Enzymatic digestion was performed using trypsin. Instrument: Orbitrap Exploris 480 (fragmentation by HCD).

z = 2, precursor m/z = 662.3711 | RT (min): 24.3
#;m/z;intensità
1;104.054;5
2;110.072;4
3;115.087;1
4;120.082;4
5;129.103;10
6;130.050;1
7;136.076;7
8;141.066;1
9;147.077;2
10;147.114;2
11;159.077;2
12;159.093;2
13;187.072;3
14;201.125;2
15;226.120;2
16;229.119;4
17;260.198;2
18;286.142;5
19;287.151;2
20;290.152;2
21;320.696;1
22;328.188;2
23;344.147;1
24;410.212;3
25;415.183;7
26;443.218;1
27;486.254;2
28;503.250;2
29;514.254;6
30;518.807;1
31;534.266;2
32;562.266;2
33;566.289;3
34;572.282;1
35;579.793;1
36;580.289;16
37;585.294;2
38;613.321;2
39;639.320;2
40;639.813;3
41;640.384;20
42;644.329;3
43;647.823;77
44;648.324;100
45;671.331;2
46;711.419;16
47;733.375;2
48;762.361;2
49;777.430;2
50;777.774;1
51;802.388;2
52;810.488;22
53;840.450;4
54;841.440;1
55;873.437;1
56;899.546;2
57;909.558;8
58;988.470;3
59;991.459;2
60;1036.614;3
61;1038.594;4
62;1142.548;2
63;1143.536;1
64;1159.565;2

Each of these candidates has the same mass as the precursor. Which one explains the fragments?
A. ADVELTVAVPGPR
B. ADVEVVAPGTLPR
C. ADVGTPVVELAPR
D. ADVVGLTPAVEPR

Selected: B, ADVEVVAPGTLPR.

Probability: 0.99
Identified fragments: [(159.077, "a2"), (187.072, "b2"), (226.120, "int(APG)"), (286.142, "b3"), (320.696, "y6^2"), (328.188, "int(VEV)"), (344.147, "int(DVE)"), (415.183, "b4"), (443.218, "int(DVEV)"), (514.254, "b5"), (613.321, "b6"), (640.384, "y6"), (711.419, "y7"), (810.488, "y8"), (909.558, "y9"), (1038.594, "y10")]